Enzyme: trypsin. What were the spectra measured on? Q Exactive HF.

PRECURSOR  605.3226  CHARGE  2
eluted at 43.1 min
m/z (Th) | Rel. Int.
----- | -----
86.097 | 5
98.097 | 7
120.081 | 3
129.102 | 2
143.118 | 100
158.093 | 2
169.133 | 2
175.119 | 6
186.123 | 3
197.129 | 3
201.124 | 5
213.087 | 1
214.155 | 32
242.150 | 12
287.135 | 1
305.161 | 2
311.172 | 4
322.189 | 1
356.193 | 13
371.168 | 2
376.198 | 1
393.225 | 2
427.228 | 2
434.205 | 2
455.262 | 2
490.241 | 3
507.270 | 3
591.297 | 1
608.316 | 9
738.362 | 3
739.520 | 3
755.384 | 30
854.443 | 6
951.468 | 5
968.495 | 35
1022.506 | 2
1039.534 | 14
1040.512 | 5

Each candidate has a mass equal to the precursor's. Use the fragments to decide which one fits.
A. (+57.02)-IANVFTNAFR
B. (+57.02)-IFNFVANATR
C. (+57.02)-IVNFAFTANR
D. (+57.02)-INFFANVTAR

Option A. Count the b and y ions that match: 11 for A, 2 for B, 3 for C and 2 for D.

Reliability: 85%
Ion assignments: {"a1": 143.118, "y8": 968.495, "a2": 214.155, "y6": 755.384, "y9": 1039.534, "b3": 356.193, "b2": 242.150, "y5": 608.316, "y1": 175.119, "y8-NH3": 951.468, "L/I immonium": 86.097, "y4": 507.270, "y4-NH3": 490.241, "y6-NH3": 738.362, "F immonium": 120.081, "FTNA internal": 434.205, "y9-NH3": 1022.506, "y2-NH3": 305.161, "y3": 393.225, "y1-NH3": 158.093, "b4": 455.262, "TNA internal": 287.135, "y3-NH3": 376.198, "y2": 322.189}